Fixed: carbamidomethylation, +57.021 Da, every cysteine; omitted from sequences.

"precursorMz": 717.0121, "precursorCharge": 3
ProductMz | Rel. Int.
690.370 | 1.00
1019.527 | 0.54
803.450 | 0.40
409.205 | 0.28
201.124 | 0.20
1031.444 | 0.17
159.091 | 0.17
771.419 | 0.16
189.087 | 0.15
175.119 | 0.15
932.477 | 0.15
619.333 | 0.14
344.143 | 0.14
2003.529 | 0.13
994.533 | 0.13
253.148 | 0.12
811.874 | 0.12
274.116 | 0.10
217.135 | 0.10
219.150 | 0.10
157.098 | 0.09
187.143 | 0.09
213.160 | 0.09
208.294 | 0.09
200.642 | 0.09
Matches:
* YDVDEVYFVSEIAETLEK | 90%
Chemical formula: C98H145N19O35 | Calculated monoisotopic mass: 2148.0150 Da | Precursor error: -0.3 ppm | Matched intensity: 52% | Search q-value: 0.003 | Protein: Xaa-Pro dipeptidase (NEMVEDRAFT_v1g236342, A7RHF5) | Protein positions: 121-138 | Organism: Nematostella vectensis | Measured neutral mass: 2148.014 Da | Stretches of unproven order: Y1-F8, E14-K18
Interpreted peaks: 344.14 -> internal VDE, 619.33 -> y5, 690.37 -> y6, 803.45 -> y7, 932.48 -> y8, 1019.53 -> y9, 1031.44 -> b8

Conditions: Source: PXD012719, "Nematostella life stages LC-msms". The sample under study is from Nematostella vectensis. The peptides result from digestion with trypsin. Tandem mass spectra were obtained on Q Exactive. Fragment peaks have been charge-reduced to 1+ wherever their charge could be determined.